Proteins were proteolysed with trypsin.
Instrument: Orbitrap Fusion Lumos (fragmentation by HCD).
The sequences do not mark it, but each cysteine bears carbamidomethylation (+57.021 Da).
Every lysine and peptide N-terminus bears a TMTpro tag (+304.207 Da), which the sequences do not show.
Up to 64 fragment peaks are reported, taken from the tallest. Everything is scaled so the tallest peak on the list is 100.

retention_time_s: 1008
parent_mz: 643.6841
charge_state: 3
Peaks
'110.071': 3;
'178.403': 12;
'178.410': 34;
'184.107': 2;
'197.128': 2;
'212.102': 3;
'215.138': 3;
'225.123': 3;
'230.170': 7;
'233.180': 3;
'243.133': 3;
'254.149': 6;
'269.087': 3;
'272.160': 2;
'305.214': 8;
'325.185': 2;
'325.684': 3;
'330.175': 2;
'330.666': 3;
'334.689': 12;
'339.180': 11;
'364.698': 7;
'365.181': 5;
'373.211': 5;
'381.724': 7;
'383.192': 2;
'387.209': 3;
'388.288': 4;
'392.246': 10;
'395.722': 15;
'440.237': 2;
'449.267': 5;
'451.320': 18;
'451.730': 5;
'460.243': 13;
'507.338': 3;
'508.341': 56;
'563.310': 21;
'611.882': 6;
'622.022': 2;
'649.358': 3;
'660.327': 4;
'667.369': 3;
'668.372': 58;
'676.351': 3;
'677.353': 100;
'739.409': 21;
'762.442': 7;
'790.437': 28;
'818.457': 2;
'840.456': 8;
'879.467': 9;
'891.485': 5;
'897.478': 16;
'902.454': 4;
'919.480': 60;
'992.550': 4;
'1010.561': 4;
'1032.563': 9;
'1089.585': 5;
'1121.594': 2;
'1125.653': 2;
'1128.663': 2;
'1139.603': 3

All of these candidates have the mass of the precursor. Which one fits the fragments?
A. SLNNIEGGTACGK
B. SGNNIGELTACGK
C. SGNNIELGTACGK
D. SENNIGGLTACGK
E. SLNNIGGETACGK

Candidate C: SGNNIELGTACGK.

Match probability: 0.99
Annotation: [(451.320, "y1"), (508.341, "y2"), (668.372, "y3"), (334.689, "y3++"), (739.409, "y4"), (840.456, "y5"), (897.478, "y6"), (1010.561, "y7"), (1139.603, "y8"), (392.246, "b1"), (449.267, "b2"), (563.310, "b3"), (677.353, "b4"), (790.437, "b5"), (919.480, "b6"), (1032.563, "b7"), (1089.585, "b8"), (879.467, "y6-H2O"), (440.237, "y6-H2O++"), (992.550, "y7-H2O"), (1121.594, "y8-H2O"), (660.327, "b4-NH3"), (902.454, "b6-NH3"), (649.358, "a4"), (762.442, "a5"), (891.485, "a6"), (215.138, "int. IE-CO"), (225.123, "int. IE-H2O"), (243.133, "int. IE"), (254.149, "int. LGT-H2O"), (272.160, "int. LGT"), (305.214, "cleaved tag")]